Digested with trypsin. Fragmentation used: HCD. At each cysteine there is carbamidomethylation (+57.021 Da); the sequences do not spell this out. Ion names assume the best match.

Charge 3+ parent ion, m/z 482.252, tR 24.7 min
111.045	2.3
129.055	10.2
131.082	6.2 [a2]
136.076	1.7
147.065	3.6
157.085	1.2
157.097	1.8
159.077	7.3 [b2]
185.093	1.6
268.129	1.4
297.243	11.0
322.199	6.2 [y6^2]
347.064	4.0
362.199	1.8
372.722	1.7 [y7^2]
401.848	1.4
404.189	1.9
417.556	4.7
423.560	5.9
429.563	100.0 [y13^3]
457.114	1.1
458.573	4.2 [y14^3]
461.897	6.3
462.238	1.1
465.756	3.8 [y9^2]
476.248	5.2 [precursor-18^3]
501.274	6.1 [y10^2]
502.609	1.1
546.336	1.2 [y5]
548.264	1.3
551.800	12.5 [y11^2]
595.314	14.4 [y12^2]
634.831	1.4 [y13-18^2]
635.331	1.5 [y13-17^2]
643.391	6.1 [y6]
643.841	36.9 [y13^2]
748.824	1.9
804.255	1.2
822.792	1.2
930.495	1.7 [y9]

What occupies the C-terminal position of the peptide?
Arginine [R].

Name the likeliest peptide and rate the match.
ASPSTAGETPSGVKR (almost certain)